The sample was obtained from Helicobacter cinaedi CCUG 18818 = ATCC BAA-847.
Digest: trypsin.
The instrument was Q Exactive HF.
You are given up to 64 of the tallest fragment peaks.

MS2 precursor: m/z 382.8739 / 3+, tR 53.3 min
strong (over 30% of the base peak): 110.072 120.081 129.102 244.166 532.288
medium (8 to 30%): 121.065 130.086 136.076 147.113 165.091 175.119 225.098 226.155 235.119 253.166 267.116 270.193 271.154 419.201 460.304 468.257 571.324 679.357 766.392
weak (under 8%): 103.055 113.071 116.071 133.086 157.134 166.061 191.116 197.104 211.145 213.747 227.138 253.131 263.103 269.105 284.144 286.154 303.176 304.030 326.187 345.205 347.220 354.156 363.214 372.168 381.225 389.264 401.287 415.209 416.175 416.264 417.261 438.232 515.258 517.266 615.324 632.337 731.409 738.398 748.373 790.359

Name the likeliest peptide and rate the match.
1. LRFDFSHPK [0.99]

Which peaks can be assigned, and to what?
110.072 is imm H | 120.081 is imm F | 129.102 is y1-H2O | 130.086 is y1-NH3 | 147.113 is y1 | 191.116 is y3 2+ | 197.104 is internal SH-CO | 225.098 is internal SH | 226.155 is y2-H2O | 227.138 is y2-NH3 | 235.119 is internal HP | 244.166 is y2 | 253.166 is b2-NH3 | 263.103 is internal FD | 270.193 is b2 | 354.156 is internal FSH-H2O | 363.214 is y3-H2O | 372.168 is internal FSH | 381.225 is y3 | 389.264 is a3 | 417.261 is b3 | 419.201 is internal RFD | 468.257 is y4 | 515.258 is b4-NH3 | 517.266 is y8 2+ | 532.288 is b4 | 615.324 is y5 | 679.357 is b5 | 738.398 is a6 | 748.373 is b6-H2O | 766.392 is b6